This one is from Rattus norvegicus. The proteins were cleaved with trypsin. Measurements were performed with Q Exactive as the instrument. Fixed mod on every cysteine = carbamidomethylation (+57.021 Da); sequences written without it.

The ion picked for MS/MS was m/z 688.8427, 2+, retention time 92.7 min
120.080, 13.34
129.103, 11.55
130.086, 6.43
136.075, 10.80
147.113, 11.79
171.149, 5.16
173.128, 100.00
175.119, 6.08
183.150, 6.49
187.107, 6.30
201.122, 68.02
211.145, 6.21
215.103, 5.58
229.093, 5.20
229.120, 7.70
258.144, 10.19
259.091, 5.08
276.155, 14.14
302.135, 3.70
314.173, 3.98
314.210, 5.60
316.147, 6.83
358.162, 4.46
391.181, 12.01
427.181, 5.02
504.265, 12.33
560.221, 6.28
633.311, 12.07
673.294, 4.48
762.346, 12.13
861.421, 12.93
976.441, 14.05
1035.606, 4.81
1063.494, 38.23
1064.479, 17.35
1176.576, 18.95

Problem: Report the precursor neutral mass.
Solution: 1375.671 Da [(m/z − 1.00728) × 2].

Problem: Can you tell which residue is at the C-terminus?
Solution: K, that is, lysine.

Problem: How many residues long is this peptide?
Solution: It contains 12 residues.

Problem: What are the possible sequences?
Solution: SLLSDVEELDEK
Match confidence: firm, 99%
Other contenders: none close

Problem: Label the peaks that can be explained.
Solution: y1-H2O 129.103; y1-NH3 130.086; y1 147.113; a2 173.128; int DV-CO 187.107; b2 201.122; int DV 215.103; int VE 229.120; y2-H2O 258.144; int EE 259.091; y2 276.155; int SDV 302.135; b3 314.210; int VEE 358.162; y3 391.181; y4 504.265; y5 633.311; y6 762.346; y7 861.421; y8 976.441; y9 1063.494; y10 1176.576

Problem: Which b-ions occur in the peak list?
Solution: b2 and b3.

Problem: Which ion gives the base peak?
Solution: m/z 173.128 is a2: the first 2 residues (SL), charge 1+, minus CO.